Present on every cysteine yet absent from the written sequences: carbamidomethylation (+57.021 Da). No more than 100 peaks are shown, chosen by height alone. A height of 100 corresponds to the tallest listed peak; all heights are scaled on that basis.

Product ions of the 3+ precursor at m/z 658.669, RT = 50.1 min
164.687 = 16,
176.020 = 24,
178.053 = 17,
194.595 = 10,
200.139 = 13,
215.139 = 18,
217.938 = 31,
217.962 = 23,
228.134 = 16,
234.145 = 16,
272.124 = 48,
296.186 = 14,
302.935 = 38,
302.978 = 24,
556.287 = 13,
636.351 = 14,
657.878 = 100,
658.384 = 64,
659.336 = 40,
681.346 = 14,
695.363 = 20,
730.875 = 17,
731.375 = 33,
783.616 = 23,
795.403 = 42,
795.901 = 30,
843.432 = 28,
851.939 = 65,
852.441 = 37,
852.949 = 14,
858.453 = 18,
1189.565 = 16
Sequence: DGVIEASINHEKGYVQSK, 90%
Modifications: none
Formula: C85H136N24O30
Explained intensity: 40%
Cleavages seen: 6 of 17
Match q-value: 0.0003
From protein: 26S proteasome non-ATPase regulatory subunit 3 (PSMD3, O43242)
Protein's organism: Homo sapiens
Order taken from the database: D1-V3, S7-K12, G13-Q16, S17-K18
Peak annotations:
int(IN-CO)	200.139
int(IN)	228.134
y_2	234.145
b_3	272.124
y_6	681.346
y_12 2+	695.363
y_13 2+	730.875
y_14 2+	795.403
y_14 2+ 13C	795.901
y_15-NH3 2+	843.432
y_15 2+	851.939
y_15 2+ 13C	852.441
y_15 2+ 13C2	852.949

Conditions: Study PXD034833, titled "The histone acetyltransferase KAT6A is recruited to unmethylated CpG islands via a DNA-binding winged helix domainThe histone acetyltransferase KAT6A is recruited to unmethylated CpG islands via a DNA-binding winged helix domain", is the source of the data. Sample: Homo sapiens. Recorded for this sample: strain: HEK293; material: cells; extract: FLAG immunoprecipitation. Proteins were cut into peptides with trypsin. Which instrument and fragmentation? Q Exactive HF and HCD.